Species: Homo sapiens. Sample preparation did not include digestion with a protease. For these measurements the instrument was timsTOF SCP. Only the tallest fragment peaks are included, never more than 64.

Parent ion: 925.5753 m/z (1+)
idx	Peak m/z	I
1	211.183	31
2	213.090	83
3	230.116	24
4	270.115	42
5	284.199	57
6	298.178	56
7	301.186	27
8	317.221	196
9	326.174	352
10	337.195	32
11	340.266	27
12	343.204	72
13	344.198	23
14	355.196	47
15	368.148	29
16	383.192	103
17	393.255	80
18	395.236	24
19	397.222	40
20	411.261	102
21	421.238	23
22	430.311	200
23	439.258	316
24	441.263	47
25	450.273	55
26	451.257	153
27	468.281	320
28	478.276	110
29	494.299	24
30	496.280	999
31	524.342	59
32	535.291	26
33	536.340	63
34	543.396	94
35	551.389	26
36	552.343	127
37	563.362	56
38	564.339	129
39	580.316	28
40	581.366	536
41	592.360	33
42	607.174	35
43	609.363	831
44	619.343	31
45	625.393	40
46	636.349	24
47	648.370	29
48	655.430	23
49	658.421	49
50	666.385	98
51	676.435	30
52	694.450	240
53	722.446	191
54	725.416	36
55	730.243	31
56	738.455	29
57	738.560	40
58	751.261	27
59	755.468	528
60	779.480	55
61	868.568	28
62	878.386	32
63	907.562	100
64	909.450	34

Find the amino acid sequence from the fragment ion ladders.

For the precursor at m/z 925.5753 in charge state 1+, the neutral mass is 924.568 Da.

In the y series, reading runs from the C-terminus and begins at water plus a proton (19.018):
y ion 317.221: +298.203 = unidentified residues
y ion 430.311: +113.090 = L/I
y ion 543.396: +113.085 = L/I
y ion 658.421: +115.025 = D
y ion 755.468: +97.047 = P
y ion 868.568: +113.100 = L/I
Step from the final y ion to the whole peptide (MH+): 57.01 = G

b series | from N-terminus | start H+ (1.007):
b ion 383.192: +382.185 = unidentified residues
b ion 496.280: +113.088 = L/I
b ion 609.363: +113.083 = L/I
b ion 722.446: +113.083 = L/I
b ion 779.480: +57.034 = G
Delta mass, final b ion to full peptide (MH+ minus water): 128.08 = K

The peptide that matches is GLPDLILGK, with a calculated mass of 924.564 Da. The masses do not tell L from I, so that choice is not read from the ladders.

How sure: firm
Interpreted peaks:
496.280,b5
609.363,b6
581.366,a6
755.468,y7
326.174,int LPD
468.281,a5
439.258,int LPDL
694.450,a7
430.311,y4
317.221,y3
722.446,b7
552.343,int PDLIL
478.276,b5-18
383.192,b4
907.562,parent-18
543.396,y5
213.090,int PD
284.199,int ILG
779.480,b8
658.421,y6
355.196,a4
738.455,y7-17
868.568,y8
340.266,int LIL